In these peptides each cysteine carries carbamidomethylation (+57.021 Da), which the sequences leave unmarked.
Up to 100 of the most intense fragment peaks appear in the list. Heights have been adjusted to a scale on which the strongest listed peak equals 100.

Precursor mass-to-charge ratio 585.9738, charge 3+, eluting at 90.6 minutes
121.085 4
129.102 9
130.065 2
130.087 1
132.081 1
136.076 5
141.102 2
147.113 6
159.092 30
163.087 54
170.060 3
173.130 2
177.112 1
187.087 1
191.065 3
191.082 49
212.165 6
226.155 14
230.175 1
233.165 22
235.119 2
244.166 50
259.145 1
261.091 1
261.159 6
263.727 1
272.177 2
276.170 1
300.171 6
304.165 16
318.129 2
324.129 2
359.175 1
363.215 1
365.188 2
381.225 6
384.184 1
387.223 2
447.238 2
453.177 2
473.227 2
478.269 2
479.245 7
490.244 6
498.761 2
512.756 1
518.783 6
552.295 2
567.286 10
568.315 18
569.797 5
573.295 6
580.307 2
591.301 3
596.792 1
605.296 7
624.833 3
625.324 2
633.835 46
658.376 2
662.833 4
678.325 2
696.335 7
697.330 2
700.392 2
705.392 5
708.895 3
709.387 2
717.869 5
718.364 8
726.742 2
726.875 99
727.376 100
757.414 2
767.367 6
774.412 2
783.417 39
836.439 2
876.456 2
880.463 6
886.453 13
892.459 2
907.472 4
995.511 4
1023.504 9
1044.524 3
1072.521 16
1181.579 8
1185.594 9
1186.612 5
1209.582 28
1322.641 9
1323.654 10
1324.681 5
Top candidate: (carb)-FLWMVRIAEGEHPK (high, 99%)
Modifications: carbamylation on the N-terminus | Molecular formula: C81H122N22O20S | Mass error: +3.9 ppm | Precursor neutral mass: 1754.900 Da | Residues whose order the peaks leave open: G10-E11
Peak labels: y1 147.113, y2 244.166, y3 381.225, y5 567.286, y6 696.335, y7 767.367, y7++ 384.184, y9++ 518.783, y10++ 568.315, y11++ 633.835, y12++ 726.875, y13++ 783.417, b1 191.082, b2 304.165, b3 490.244, b6 876.456, y1-H2O 129.102, y1-NH3 130.087, y2-H2O 226.155, y3-H2O 363.215, y6-H2O 678.325, y11-H2O++ 624.833, y11-NH3++ 625.324, y12-H2O++ 717.869, y12-NH3++ 718.364, y13-H2O++ 774.412, a1 163.087, a2 276.170, int HP 235.119, int LW-CO 272.177, int LW 300.171, int WM 318.129, int GEH 324.129, int EGEH 453.177, int WMVR 573.295, imm(W) 159.092, y12++ 13C 727.376

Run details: The sample was prepared from Homo sapiens. Digestion: trypsin. Fragment ions were generated by HCD.